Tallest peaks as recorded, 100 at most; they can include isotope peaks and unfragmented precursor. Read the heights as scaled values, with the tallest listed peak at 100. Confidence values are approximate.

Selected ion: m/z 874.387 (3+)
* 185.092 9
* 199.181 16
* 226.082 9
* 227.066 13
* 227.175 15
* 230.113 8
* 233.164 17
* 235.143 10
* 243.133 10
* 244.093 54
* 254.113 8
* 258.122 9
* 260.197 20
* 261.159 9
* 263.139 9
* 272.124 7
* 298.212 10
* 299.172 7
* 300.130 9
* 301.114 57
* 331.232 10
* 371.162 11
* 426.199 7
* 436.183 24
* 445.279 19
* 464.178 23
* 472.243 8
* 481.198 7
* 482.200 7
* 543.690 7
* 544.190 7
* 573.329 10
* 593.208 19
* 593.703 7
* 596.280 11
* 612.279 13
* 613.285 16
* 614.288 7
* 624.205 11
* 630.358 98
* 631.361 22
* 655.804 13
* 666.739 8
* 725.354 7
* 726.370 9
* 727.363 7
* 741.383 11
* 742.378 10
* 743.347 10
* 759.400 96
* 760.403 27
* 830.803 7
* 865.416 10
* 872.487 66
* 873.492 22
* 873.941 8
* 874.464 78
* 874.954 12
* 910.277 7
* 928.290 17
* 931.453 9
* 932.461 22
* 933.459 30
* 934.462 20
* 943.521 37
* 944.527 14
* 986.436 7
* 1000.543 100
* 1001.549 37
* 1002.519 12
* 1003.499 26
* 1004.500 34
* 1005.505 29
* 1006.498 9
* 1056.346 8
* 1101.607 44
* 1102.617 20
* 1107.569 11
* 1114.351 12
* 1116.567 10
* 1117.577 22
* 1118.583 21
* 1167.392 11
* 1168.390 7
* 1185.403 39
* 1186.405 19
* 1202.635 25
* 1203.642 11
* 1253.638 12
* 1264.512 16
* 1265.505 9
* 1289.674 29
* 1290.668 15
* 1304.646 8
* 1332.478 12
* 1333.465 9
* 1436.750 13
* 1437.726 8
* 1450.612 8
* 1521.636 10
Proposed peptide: DQGYC[Carbamidomethyl]GSC[Carbamidomethyl]WAFSTTGALEGQNAIK (confident, 99%)
Chemical formula: C111H165N31O39S2
Explained intensity: 58%
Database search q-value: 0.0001
Taxon: Psylliodes chrysocephalus
Annotated peaks: 260.197 (y2); 331.232 (y3); 445.279 (y4); 573.329 (y5); 630.358 (y6); 759.400 (y7); 872.487 (y8); 943.521 (y9); 1000.543 (y10); 1101.607 (y11); 1202.635 (y12); 1289.674 (y13); 1436.750 (y14); 244.093 (b2); 301.114 (b3); 464.178 (b4); 624.205 (b5); 928.290 (b8); 1185.403 (b10); 1332.478 (b11); 741.383 (y7-H2O); 226.082 (b2-H2O); 227.066 (b2-NH3); 910.277 (b8-H2O); 1167.392 (b10-H2O); 436.183 (a4); 230.113 (internal-TGA); 243.133 (internal-LE); 258.122 (internal-WA); 299.172 (internal-NAI); 300.130 (internal-GQN); 631.361 (y6 isotope); 760.403 (y7 isotope); 873.492 (y8 isotope); 944.527 (y9 isotope); 1001.549 (y10 isotope); 1102.617 (y11 isotope); 1168.390 (b10-H2O isotope); 1186.405 (b10 isotope); 1203.642 (y12 isotope); 1290.668 (y13 isotope)

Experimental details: The sample under study is from Psylliodes chrysocephalus. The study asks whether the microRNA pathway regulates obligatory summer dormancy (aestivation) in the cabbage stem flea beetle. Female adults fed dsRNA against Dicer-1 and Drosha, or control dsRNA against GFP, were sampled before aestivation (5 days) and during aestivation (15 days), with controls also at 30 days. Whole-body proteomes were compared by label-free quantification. Sample conditions: material: whole body, adult females (pool of 4). Proteins were subjected to digestion with trypsin. The mass spectrometer used was Q Exactive, with HCD as the fragmentation method.